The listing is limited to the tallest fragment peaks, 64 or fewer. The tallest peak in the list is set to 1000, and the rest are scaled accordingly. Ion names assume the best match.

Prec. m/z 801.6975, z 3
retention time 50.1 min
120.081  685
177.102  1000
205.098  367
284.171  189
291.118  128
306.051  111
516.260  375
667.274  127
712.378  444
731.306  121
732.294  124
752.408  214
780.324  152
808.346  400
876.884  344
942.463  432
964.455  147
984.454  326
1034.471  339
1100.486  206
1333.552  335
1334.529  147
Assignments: 284.171 is y2+ +HK, 516.260 is y4+ +TM, 942.463 is y8+, 808.346 is y14++, 876.884 is y15++ +H, 1034.471 is y18++ +TTI, 205.098 is b2+ +GF, 1333.552 is b12+, 667.274 is b12++, 731.306 is b13++ +Q, 177.102 is a2+, 120.081 is imm F
First choice: GFMTTIHSYTGDQPTLDTMHK, carrying a sodium ion in place of a proton (+21.982 Da) at an undetermined site [tentative]
Precursor neutral mass: 2402.071 Da

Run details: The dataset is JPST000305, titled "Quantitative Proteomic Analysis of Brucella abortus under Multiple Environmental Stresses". Species sampled: Brucella abortus. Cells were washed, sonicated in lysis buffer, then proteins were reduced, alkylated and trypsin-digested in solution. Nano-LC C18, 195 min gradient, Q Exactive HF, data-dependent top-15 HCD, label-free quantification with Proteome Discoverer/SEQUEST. Recorded for this sample: strain: 104-M; material: cells. Protease for the digest: trypsin.